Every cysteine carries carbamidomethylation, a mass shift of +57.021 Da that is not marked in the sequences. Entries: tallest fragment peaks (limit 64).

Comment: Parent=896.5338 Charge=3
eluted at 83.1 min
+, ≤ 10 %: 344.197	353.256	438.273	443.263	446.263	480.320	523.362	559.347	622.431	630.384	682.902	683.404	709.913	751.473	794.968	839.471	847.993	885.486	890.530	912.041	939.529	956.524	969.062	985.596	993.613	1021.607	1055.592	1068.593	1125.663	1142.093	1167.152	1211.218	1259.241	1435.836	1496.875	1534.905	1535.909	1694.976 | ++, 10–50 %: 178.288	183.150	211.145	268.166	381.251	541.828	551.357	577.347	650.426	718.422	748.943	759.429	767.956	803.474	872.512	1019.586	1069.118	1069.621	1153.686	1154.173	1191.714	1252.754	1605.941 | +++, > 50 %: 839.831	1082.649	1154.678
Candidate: GLPLGLVTNKPTPFVAPLLEALDIAK (firm)
Modifications: none
Monoisotopic mass: 2686.5673 Da
Precursor error: +4.6 ppm
Explained intensity: 88%
Cleavages seen: 19 of 25
Protein's organism: Escherichia coli
Precursor neutral mass: 2686.580 Da
Order taken from the database: G1-L2, P11-T12, P13-F14, D23-K26
Matched peaks: [(446.26, "y4+"), (559.35, "y5+"), (630.38, "y6+"), (759.43, "y7+"), (872.51, "y8+"), (985.60, "y9+"), (1082.65, "y10+"), (541.83, "y10++"), (1153.69, "y11+"), (577.35, "y11++"), (1252.75, "y12+"), (1496.88, "y14+"), (748.94, "y14++"), (1694.98, "y16+"), (847.99, "y16++"), (912.04, "y17++"), (969.06, "y18++"), (1019.59, "y19++"), (1069.12, "y20++"), (1125.66, "y21++"), (1154.17, "y22++"), (1259.24, "y24++"), (839.83, "y24+++"), (268.17, "b3+"), (381.25, "b4+"), (438.27, "b5+"), (551.36, "b6+"), (650.43, "b7+"), (751.47, "b8+"), (993.61, "b10+"), (1191.71, "b12+"), (1435.84, "b14+"), (718.42, "b14++"), (1534.91, "b15+"), (767.96, "b15++"), (1605.94, "b16+"), (803.47, "b16++"), (709.91, "b14-NH3++"), (794.97, "b16-NH3++"), (353.26, "a4+"), (523.36, "a6+"), (622.43, "a7+"), (890.53, "precursor-H2O+++"), (183.15, "int. LP-CO"), (211.15, "int. LP"), (344.20, "int. TNK"), (443.26, "int. VTNK"), (480.32, "int. PLGLV"), (1069.62, "y20++ M+1"), (1154.68, "y22++ M+1"), (1535.91, "b15+ M+1")]

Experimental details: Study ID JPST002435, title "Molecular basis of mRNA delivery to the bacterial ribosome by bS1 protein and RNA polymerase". The sample under study is from Escherichia coli. Conditions of this sample: fraction: peptide SEC fraction 5. Protease for the digest: trypsin. For these measurements the instrument was Orbitrap Fusion Lumos and fragmentation was done by HCD.